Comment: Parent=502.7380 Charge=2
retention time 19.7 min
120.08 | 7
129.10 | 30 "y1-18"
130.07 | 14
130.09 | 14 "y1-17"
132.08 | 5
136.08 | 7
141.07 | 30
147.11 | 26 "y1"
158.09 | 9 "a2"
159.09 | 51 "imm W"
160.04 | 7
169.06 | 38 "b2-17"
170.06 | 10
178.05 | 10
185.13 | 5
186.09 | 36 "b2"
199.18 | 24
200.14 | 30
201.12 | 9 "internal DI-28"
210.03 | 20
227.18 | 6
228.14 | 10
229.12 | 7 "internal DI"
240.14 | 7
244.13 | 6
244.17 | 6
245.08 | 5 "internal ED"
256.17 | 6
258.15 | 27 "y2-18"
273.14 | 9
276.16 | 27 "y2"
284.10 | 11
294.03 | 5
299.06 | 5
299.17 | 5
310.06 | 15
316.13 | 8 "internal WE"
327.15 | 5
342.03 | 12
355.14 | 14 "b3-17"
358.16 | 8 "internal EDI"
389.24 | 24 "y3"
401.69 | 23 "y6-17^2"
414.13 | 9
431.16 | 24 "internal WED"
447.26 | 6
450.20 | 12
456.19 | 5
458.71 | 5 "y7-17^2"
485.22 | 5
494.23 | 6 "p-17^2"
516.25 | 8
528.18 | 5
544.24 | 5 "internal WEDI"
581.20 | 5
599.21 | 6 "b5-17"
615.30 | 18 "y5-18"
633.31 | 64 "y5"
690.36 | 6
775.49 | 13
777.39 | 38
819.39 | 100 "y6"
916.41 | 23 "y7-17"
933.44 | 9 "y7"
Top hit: ANWEDIEK
Confidence: 99%
Modified residues: none
Molecular formula: C44H65N11O16
Calculated monoisotopic mass: 1003.4611 Da
Backbone bonds with an ion: 6 of 7
From protein: Peptidase M1 membrane alanine aminopeptidase domain-containing protein (KsCSTR_49530, Q1PVE4)
Protein's organism: Kuenenia stuttgartiensis
Measured neutral mass: 1003.461 Da
Order taken from the database: E4-D5

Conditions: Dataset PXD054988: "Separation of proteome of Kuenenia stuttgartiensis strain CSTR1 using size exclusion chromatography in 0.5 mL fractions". Sample from Candidatus Kuenenia stuttgartensis. Experimental condition: run type: fraction series; strain: CSTR1; material: cell extract; extract: size exclusion fraction F17 (0.5 mL); fraction: F17. The sample was digested using trypsin. Setup: Orbitrap Fusion, HCD.